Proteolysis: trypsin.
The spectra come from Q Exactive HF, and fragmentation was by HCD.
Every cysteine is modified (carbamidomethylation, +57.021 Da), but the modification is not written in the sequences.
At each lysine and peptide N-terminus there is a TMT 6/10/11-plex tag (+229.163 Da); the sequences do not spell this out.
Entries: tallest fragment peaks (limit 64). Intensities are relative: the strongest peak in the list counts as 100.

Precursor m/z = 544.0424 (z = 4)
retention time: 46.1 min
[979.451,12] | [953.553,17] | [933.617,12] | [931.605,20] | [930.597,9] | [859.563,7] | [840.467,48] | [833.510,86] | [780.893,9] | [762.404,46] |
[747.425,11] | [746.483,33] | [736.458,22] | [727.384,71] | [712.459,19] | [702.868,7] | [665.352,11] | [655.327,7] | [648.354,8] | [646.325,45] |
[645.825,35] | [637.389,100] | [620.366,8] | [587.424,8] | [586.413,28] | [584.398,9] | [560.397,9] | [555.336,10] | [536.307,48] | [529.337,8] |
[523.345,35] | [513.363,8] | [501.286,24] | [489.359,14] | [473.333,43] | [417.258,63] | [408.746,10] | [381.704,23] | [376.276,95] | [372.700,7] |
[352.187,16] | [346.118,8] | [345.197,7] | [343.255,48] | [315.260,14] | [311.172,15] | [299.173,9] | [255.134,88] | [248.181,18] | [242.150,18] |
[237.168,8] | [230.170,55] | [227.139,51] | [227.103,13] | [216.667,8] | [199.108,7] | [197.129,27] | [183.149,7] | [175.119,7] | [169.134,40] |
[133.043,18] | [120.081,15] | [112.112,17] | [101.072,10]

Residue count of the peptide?
A total of 15 residues.

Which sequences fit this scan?
LPDGDLIIQGCPECK (confidence 99%)

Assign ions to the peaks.
y1 = 376.276, b5 = 727.384, whole tag = 230.170, y2 = 536.307, b1 = 343.255, b6 = 840.467, y4 = 762.404, y4^2 = 381.704, imm. C(cam) = 133.043, b7 = 953.553, a1 = 315.260, y6 = 979.451, y3 = 665.352, imm. Q = 101.072, b3 = 555.336, IQG internal = 299.173, QGC internal = 346.118, y4-18^2 = 372.700

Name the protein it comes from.
Glycoprotein hormones alpha chain (Cga, P11962), residues 25 to 39.

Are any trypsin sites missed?
None were missed.

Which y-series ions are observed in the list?
y1, y2, y3, y4 and y6.

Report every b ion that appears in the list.
b1, b3, b5, b6 and b7.